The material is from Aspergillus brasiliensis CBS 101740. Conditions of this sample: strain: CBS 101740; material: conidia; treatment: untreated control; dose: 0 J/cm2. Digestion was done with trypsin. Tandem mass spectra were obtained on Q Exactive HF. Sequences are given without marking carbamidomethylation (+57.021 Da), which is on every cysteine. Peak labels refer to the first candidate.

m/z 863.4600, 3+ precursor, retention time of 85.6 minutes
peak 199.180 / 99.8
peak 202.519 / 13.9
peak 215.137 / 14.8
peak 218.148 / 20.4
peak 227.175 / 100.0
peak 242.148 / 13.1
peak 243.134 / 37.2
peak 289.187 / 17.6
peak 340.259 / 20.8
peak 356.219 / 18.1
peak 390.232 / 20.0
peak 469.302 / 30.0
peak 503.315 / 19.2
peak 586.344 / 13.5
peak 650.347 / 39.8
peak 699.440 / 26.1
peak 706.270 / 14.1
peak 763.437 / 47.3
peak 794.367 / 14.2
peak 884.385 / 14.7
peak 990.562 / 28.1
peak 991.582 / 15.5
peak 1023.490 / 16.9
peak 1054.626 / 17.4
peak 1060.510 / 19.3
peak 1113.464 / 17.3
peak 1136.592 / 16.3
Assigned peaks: a(2) 199.180; LT internal 215.137; y(2) 218.148; b(2) 227.175; LQ internal 242.148; LE internal 243.134; y(3) 289.187; b(3) 340.259; ILE internal 356.219; y(4) 390.232; b(4) 469.302; y(5) 503.315; y(6) 650.347; y(7)-CH4SO 699.440; y(7) 763.437; y(9) 990.562; y(10)-CH4SO 1054.626
Sequence: IILEPSPFSDNGSLQNLLM(ox)LTAAK (probable, 90%)
PTMs: oxidation on M19 | Precursor error: +0.6 ppm | Bond coverage: 10 of 23 | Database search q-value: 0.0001 | From protein: Clathrin heavy chain (ASPBRDRAFT_75887, A0A1L9UI58) | Position in protein: 1016-1039 | Species: Aspergillus brasiliensis | Measured neutral mass: 2587.358 Da